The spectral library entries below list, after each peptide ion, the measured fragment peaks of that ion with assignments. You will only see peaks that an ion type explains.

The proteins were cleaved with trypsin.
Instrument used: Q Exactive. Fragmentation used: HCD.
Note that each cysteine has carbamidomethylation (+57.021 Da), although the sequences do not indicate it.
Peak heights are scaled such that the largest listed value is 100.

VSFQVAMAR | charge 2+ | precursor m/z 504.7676
72.081	63 Imm-V
84.045	7 Imm-Q-NH3
101.071	9 Imm-Q
112.087	2 Imm-R-NH3
120.081	100 Imm-F
158.091	3 y1-NH3
159.112	23 a2
175.118	32 y1
187.107	19 b2
246.154	7 y2
316.164	8 b3-H2O
363.164	7 internal SFQ
377.196	11 y3
403.203	8 y7-NH3++
411.715	8 y7++
444.220	2 b4-H2O
448.232	53 y4
462.230	6 b4
547.299	69 y5
658.330	14 y6-NH3
675.357	48 y6
822.422	31 y7
909.457	29 y8
Posterior probability: 0.99

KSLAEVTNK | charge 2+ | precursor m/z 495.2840
72.081	17 Imm-V
74.061	9 Imm-T
84.045	6 Imm-E-H2O
84.081	76 Imm-K-NH3
86.097	24 Imm-L/I
87.056	5 Imm-N
101.107	6 a1
102.055	4 Imm-E
129.102	100 y1-H2O
130.086	14 y1-NH3
147.112	33 y1
198.122	4 b2-H2O
199.107	3 b2-NH3
216.133	5 b2
244.129	3 y2-NH3
261.155	8 y2
362.202	10 y3
401.205	2 internal SLAE
461.272	4 y4
486.282	11 p-H2O++
486.771	22 p-NH3++
529.297	2 b5
590.313	6 y5
628.368	3 b6
661.347	11 y6
711.407	2 b7-H2O
729.417	3 b7
774.437	14 y7
826.430	2 b8-NH3
861.461	29 y8
Posterior probability: 0.99

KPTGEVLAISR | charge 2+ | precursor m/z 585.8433
84.081	100 Imm-K-NH3
86.097	29 Imm-L/I
101.107	15 a1
157.133	3 internal LA-CO
158.091	4 y1-NH3
171.112	5 internal PT-CO
175.118	23 y1
185.128	5 internal LA
199.107	9 internal PT
208.144	4 b2-H2O
209.128	12 b2-NH3
226.154	53 b2
262.151	4 y2
271.174	3 y5-H2O++
385.167	4 internal PTGE
446.271	9 y4
521.796	89 y10++
559.355	15 y5
576.838	82 p-H2O++
577.334	89 p-NH3++
612.330	3 b6
658.422	15 y6
787.459	5 y7
844.488	36 y8
909.528	4 b9
927.515	14 y9-H2O
945.532	62 y9
1024.564	3 y10-H2O
1042.584	89 y10
Posterior probability: 0.99